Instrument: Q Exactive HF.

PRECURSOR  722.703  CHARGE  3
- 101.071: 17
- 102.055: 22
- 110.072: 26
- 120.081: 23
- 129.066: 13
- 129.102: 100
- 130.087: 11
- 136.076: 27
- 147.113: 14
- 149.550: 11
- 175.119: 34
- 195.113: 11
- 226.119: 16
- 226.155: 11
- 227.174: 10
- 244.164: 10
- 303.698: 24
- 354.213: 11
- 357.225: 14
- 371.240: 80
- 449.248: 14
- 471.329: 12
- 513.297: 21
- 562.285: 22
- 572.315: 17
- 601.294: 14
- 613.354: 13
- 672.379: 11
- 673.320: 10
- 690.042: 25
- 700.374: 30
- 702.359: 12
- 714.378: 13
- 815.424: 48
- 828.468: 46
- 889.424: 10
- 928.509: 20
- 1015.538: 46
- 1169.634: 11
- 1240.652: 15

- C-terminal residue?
  That is arginine (R).

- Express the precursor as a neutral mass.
  Neutral mass = 3 × (m/z − 1.00728) = 2165.087 Da.

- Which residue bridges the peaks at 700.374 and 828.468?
  Gap of 128.094 observed, consistent with residue mass 128.095 for lysine (K).

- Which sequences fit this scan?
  {"RSISQQKS[+79.9663]GVSITIDDPVR": "very likely"}

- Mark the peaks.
  175.119 → y1 +R
371.240 → y3 +PV
601.294 → y5 +DD
714.378 → y6 +I
815.424 → y7 +T
928.509 → y8 +I
1015.538 → y9 +S
357.225 → b3 +RSI
572.315 → b5 +SQ
700.374 → b6 +Q
828.468 → b7 +K
354.213 → y3-NH3
1240.652 → y12-H3PO4
449.248 → b8-H3PO4 2+
889.424 → b16-H2O 2+
672.379 → a6
690.042 → precursor-H3PO4 3+
101.071 → imm(Q)

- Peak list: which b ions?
  b3, b5, b6 and b7.

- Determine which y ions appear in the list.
  y1, y3, y5, y6, y7, y8 and y9.

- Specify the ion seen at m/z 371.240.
  The peak at m/z 371.240 is the ion y3, which here means the last 3 residues (PVR), charge 1+.

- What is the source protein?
  Apoptotic chromatin condensation inducer in the nucleus (ACIN1, Q9UKV3), residues 980 to 998.